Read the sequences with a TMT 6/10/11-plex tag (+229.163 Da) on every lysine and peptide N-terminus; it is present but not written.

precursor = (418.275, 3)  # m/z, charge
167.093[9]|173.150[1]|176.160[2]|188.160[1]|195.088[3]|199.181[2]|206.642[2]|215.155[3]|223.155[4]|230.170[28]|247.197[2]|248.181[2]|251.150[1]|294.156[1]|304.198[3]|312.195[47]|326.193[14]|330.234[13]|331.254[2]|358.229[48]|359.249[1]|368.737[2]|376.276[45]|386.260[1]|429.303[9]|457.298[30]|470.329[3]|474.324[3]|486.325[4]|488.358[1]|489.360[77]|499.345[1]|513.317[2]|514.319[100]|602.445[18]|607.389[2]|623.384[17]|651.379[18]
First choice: QVGHILK
Confidence in the match: confident
Monoisotopic mass: 1251.8069 Da | Explained intensity: 84% | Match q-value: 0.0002 | Neutral mass: 1251.803 Da | Residues whose order the peaks leave open: none
Identified fragments: 376.276 y1+, 489.360 y2+, 602.445 y3+, 358.229 b1+, 457.298 b2+, 514.319 b3+, 651.379 b4+, 326.193 b4++, 359.249 y1-NH3+, 330.234 a1+, 429.303 a2+, 486.325 a3+, 623.384 a4+, 167.093 int(GH-CO), 195.088 int(GH), 223.155 int(HI-CO), 251.150 int(HI), 294.156 int(VGH), 230.170 tag ion

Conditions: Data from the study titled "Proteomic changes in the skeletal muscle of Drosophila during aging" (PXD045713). organism=Drosophila melanogaster. Conditions of this sample: run type: fraction series; strain: w1118; material: thorax (skeletal muscle), male; mixed conditions: age 1 week and 8 weeks; fraction: 2. For digestion, trypsin was used. Fragmentation by HCD; spectra measured on Orbitrap Fusion.